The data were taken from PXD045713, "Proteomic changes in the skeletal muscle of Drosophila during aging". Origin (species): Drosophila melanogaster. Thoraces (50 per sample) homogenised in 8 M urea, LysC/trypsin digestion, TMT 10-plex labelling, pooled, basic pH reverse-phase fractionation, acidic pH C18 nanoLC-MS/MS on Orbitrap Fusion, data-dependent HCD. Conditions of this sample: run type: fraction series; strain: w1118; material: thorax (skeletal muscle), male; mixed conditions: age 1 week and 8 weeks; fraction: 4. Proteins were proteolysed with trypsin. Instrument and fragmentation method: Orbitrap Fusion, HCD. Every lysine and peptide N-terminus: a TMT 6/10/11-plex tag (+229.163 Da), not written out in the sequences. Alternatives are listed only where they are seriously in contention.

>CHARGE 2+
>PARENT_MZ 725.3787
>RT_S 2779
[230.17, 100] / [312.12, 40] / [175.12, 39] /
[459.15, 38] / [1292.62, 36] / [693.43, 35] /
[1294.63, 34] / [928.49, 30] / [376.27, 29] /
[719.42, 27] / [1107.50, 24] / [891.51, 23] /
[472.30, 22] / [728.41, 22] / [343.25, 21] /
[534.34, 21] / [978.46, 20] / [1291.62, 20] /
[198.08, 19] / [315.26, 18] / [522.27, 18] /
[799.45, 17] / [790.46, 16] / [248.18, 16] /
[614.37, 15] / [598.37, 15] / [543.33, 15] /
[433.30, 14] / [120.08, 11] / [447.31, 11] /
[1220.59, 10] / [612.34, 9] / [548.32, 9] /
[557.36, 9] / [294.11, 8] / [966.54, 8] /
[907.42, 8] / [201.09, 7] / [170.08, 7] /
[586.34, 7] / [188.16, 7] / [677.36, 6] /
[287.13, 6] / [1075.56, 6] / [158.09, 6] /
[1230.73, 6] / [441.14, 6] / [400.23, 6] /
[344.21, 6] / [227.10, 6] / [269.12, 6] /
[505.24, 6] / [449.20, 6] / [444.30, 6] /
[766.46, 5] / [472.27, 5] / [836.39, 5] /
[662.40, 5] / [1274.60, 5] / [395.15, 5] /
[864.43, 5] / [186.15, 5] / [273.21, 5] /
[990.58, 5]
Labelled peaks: F immonium 120.08 | y1-NH3 158.09 | y1 175.12 | whole tag 230.17 | y2-NH3 287.13 | a1 315.26 | b1 343.25 | a2 444.30 | b2 472.30 | y4-NH3 505.24 | y4 522.27 | b3 543.33 | b4 614.37 | b5 728.41 | b6 799.45 | y7 836.39 | y8 907.42 | b7 928.49 | y9 978.46 | b8 1075.56 | y10 1107.50
Candidates, best first: {"IEAANAEFAER": "99%"}
Backbone bonds with an ion: 9 of 10
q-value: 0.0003
Protein: sphingosine kinase (Sk1, Q9VYY8)
Species: Drosophila melanogaster
Neutral mass: 1448.743 Da
Residues whose order the peaks leave open: A9-E10